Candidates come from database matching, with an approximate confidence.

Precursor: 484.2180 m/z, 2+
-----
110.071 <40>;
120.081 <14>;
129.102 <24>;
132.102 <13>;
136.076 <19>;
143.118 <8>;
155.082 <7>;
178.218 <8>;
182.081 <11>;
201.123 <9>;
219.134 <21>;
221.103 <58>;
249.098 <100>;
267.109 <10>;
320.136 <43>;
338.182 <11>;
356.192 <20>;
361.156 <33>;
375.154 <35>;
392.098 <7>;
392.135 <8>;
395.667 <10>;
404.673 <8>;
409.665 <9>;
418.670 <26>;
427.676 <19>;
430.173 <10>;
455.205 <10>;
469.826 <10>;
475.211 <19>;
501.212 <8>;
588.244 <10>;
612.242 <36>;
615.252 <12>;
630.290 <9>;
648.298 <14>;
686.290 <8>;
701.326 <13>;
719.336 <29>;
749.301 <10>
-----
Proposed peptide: [-17.0265]-QHAYEHSL
Assignment confidence: confident, 99%
Other contenders: n/a
Modified residues: cyclisation to pyroglutamate on the N-terminus | Theoretical neutral mass: 966.4195 Da | Precursor error: +2.0 ppm | Bond coverage: 5 of 7 | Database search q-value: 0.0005 | Organism: Homo sapiens | Observed mass: 966.421 Da | Order taken from the database: Q1-H2, Y4-E5
Peaks accounted for:
y1 132.102
y2 219.134
y3 356.192
y5 648.298
y6 719.336
b2 249.098
b3 320.136
b5 612.242
b6 749.301
b6++ 375.154
b7++ 418.670
y2-H2O 201.123
y3-H2O 338.182
y5-H2O 630.290
y6-H2O 701.326
b7-H2O++ 409.665
a2 221.103
parent-H2O++ 475.211
int EH 267.109
int YEH 430.173
int HAYE 501.212
imm. H 110.071
imm. Y 136.076

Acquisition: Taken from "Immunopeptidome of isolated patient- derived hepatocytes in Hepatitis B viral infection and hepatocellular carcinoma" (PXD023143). Sampled organism(s): Homo sapiens. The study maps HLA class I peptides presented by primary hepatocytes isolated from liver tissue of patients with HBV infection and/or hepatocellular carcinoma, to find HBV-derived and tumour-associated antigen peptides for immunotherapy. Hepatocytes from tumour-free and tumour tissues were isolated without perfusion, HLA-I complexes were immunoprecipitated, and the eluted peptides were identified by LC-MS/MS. The sample: extract: HLA-I bound peptides (immunoprecipitation). The peptides under study were measured in the absence of a protease digestion step. Instrument: Orbitrap Fusion Lumos (fragmentation by HCD).